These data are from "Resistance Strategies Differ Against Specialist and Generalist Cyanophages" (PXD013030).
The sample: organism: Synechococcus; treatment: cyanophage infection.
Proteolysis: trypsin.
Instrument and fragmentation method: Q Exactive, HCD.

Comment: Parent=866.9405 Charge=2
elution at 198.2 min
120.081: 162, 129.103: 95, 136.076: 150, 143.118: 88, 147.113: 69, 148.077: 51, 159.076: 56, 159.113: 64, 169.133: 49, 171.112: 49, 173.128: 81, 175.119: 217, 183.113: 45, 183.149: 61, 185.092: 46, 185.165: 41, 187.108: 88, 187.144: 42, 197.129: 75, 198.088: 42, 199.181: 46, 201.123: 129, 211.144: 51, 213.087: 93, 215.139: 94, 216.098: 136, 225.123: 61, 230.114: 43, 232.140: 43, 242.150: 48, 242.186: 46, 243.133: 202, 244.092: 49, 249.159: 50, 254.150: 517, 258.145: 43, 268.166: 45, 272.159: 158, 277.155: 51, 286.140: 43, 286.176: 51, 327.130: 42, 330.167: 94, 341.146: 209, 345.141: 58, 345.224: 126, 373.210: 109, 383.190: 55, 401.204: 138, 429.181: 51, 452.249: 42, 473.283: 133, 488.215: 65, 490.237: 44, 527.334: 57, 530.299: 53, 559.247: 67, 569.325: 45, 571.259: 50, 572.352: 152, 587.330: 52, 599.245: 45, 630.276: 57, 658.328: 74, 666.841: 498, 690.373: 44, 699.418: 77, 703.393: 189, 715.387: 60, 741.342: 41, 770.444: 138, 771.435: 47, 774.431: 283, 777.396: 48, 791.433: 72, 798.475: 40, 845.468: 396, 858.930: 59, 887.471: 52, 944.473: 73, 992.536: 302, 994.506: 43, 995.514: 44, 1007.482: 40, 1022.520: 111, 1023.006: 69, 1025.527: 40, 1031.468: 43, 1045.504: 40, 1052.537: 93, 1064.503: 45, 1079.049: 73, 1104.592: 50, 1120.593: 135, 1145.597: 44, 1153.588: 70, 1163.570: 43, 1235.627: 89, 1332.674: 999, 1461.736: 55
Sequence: ASLEPDQFAAMVQGIR (99%)
Mods: none
Molecular formula: C75H121N21O24S
Theoretical neutral mass: 1731.8614 Da
Intensity explained: 63%
Bonds covered: 13 of 15
Residues whose order the peaks leave open: A1-S2, G14-I15
Assignments: 175.119 y1 | 345.224 y3 | 473.283 y4 | 572.352 y5 | 703.393 y6 | 774.431 y7 | 845.468 y8 | 992.536 y9 | 1120.593 y10 | 1235.627 y11 | 1332.674 y12 | 666.841 y12^2+ | 159.076 b2 | 272.159 b3 | 401.204 b4 | 741.342 b7 | 658.328 y12-NH3^2+ | 254.150 b3-H2O | 383.190 b4-H2O | 373.210 a4 | 143.118 int(GI-CO) | 171.112 int(GI) | 173.128 int(SL-CO) | 183.113 int(SL-H2O) | 185.092 int(PD-CO) | 201.123 int(SL) | 213.087 int(PD) | 215.139 int(LE-CO) | 216.098 int(DQ-CO) | 225.123 int(LE-H2O) | 243.133 int(LE) | 244.092 int(DQ) | 330.167 int(SLE) | 341.146 int(PDQ) | 488.215 int(PDQF) | 120.081 immonium F